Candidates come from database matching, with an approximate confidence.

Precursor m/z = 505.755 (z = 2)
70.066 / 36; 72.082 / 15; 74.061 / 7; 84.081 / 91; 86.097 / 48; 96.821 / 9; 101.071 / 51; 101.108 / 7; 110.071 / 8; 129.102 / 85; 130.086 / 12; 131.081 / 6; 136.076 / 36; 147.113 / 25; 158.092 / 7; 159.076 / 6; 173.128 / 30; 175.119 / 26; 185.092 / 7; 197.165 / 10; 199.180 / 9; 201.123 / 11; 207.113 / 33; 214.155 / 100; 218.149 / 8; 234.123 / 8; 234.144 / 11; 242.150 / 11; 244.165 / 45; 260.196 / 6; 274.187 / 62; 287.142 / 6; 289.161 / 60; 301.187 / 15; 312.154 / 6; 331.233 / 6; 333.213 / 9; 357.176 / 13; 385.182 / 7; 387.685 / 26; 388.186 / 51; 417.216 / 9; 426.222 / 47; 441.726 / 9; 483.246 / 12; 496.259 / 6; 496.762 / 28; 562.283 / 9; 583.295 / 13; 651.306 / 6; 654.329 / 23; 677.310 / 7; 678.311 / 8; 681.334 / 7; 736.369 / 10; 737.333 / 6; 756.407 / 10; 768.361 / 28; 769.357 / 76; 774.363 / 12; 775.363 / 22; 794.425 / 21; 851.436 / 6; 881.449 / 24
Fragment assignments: 214.155 a2+; 769.357 y7+; 274.187 y2+; 101.071 a1+; 86.097 immonium L/I; 175.119 y1+; 654.329 y6+; 72.082 immonium V; 357.176 b3+; 583.295 y5+; 242.150 b2+; 441.726 y8++; 110.071 immonium H; 385.182 y7++; 158.092 y1-NH3+
Peptide: [Carbamidomethyl]-ALDAGHDVR 80%; or another sequence or form 20%

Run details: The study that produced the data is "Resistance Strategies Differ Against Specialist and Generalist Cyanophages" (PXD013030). Conditions of this sample: organism: Synechococcus; treatment: uninfected. Enzymatic digestion was performed using trypsin. The peptide ions were fragmented by HCD; the mass spectrometer was Q Exactive.